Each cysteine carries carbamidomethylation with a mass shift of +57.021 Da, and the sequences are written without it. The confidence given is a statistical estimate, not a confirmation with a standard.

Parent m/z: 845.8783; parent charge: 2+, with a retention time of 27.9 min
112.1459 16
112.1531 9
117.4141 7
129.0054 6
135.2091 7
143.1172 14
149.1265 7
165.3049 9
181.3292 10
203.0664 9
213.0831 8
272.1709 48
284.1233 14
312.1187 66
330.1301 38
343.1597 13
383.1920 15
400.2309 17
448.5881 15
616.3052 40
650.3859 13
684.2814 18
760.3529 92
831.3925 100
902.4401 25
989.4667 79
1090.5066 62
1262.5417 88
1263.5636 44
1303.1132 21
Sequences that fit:
#1 EEAVGDTSAAGSSEQPR [99%]
Modified residues: none
Molecular formula: C66H107N21O31
Monoisotopic mass: 1689.7442 Da
Bond coverage: 10 of 16
Protein's organism: Homo sapiens
Precursor neutral mass: 1689.742 Da
Marked peaks: [(272.1709, "y2"), (312.1187, "b3-18"), (330.1301, "b3"), (343.1597, "internal AVGD"), (400.2309, "y3"), (616.3052, "y5"), (684.2814, "b7-18"), (760.3529, "y7"), (831.3925, "y8"), (902.4401, "y9"), (989.4667, "y10"), (1090.5066, "y11"), (1262.5417, "y13")]

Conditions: Organism of origin: Homo sapiens. Fragmentation method: HCD.